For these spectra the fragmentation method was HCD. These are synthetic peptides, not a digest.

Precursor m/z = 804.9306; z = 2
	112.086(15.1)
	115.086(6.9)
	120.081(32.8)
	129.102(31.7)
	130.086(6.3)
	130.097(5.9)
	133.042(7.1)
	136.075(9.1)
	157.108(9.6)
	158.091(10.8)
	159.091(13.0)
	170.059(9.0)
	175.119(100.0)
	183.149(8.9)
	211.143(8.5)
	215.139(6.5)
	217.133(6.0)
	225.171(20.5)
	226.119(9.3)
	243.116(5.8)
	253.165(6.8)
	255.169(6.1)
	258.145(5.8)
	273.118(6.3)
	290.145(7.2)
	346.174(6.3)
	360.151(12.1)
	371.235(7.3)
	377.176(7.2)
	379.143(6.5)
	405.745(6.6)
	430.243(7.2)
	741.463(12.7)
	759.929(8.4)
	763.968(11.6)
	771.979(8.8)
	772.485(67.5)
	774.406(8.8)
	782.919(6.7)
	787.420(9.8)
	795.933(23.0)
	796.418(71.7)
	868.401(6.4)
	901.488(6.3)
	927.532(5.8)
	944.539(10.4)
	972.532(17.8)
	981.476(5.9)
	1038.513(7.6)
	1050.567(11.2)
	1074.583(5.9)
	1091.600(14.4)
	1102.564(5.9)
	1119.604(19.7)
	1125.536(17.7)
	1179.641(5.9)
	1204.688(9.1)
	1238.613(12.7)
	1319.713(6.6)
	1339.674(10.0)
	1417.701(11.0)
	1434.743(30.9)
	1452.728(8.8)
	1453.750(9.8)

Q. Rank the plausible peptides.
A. {"RLTLSGIC[Carbamidomethyl]AFISDR": "confident, 99%"}

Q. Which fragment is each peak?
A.
112.09  imm R-NH3
120.08  imm F
133.04  imm C(cam)
157.11  y1-H2O
158.09  y1-NH3
175.12  y1
215.14  internal LT
253.17  b2-NH3
258.15  internal LSG
273.12  y2-NH3
290.15  y2
360.15  y3-NH3
371.24  b3
377.18  y3
379.14  internal C[Carbamidomethyl]AF
741.46  b7
795.93  prec-H2O^2+
796.42  prec-NH3^2+
868.40  y7
901.49  b8
944.54  a9
972.53  b9
981.48  y8
1038.51  y9
1091.60  a10
1102.56  b10-NH3
1119.60  b10
1125.54  y10
1238.61  y11
1319.71  b12
1339.67  y12
1417.70  b13-NH3
1434.74  b13
1452.73  y13

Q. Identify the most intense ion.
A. What appears at m/z 175.119 is y1, namely the last residue (R), charge 1+.

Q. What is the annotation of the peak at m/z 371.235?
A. m/z 371.235 = b3; the first 3 residues (RLT), charge 1+.